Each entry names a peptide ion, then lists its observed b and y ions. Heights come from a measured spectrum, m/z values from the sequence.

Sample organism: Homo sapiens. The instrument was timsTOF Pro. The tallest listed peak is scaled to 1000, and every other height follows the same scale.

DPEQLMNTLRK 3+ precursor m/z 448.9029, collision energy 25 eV
342.1296 | 699 [b3]
381.7182 | 473 [y6^2]
416.2980 | 68 [y3]
438.2602 | 445 [y7^2]
470.1881 | 164 [b4]
502.2895 | 747 [y8^2]
517.3456 | 1000 [y4]
566.8108 | 665 [y9^2]
583.2722 | 322 [b5]
631.3886 | 945 [y5]
714.3127 | 411 [b6]
762.4291 | 507 [y6]
875.5131 | 555 [y7]

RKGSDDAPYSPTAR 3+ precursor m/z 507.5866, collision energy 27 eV
347.2037 | 286 [y3]
347.6796 | 576 [y6^2]
365.6776 | 1000 [b7^2]
444.2565 | 232 [y4]
531.2885 | 365 [y5]
544.2838 | 281 [b5]
659.3107 | 399 [b6]
694.3519 | 99 [y6]
730.3478 | 448 [b7]
791.4046 | 586 [y7]

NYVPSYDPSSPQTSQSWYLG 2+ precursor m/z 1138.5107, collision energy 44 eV
278.1135 | 866 [b2]
352.1867 | 832 [y3]
377.1819 | 1000 [b3]
538.2660 | 731 [y4]
561.2667 | 899 [b5]
625.2980 | 529 [y5]
724.3301 | 370 [b6]
753.3566 | 529 [y6]
839.3570 | 832 [b7]
840.3887 | 597 [y7]
941.4363 | 160 [y8]
1023.4418 | 891 [b9]
1110.4739 | 672 [b10]
1166.5476 | 437 [y10]
1253.5797 | 219 [y11]

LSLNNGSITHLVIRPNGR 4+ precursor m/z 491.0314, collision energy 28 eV
356.7143 | 322 [y6^2]
406.2485 | 489 [y7^2]
428.2504 | 222 [b4]
443.2361 | 685 [y4]
462.7905 | 441 [y8^2]
531.3199 | 922 [y9^2]
581.8438 | 519 [y10^2]
599.3148 | 311 [b6]
599.3372 | 144 [y5]
638.3859 | 778 [y11^2]
681.8906 | 422 [b13^2]
681.9019 | 778 [y12^2]
710.4126 | 1000 [y13^2]
712.4213 | 215 [y6]
759.9412 | 219 [b14^2]
767.4341 | 359 [y14^2]
811.4897 | 207 [y7]
824.4555 | 281 [y15^2]
924.5737 | 222 [y8]
1061.6327 | 207 [y9]
1162.6803 | 133 [y10]

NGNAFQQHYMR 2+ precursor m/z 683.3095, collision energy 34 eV
286.1146 | 93 [b3]
306.1594 | 607 [y2]
357.1517 | 1000 [b4]
469.2228 | 710 [y3]
606.2817 | 505 [y4]
734.3403 | 439 [y5]
862.3988 | 374 [y6]
1009.4672 | 832 [y7]
1080.5044 | 869 [y8]

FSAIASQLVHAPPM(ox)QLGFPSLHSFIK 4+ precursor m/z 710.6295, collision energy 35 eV
235.1077 | 631 [b2]
260.1969 | 289 [y2]
306.1448 | 537 [b3]
407.2653 | 356 [y3]
419.2289 | 235 [b4]
464.7662 | 651 [y8^2]
490.2660 | 235 [b5]
494.2973 | 443 [y4]
538.3004 | 510 [y9^2]
563.3062 | 248 [b11^2]
566.8111 | 550 [y10^2]
631.3562 | 349 [y5]
660.3589 | 282 [b13^2]
744.4403 | 470 [y6]
797.9059 | 322 [b15^2]
818.4407 | 302 [b8]
831.4723 | 369 [y7]
854.4480 | 463 [b16^2]
893.4714 | 510 [y16^2]
917.5091 | 376 [b9]
928.5251 | 1000 [y8]
1048.5353 | 356 [b20^2]
1075.5935 | 329 [y9]
1132.6150 | 725 [y10]
1245.6990 | 356 [y11]
1319.7107 | 295 [b13]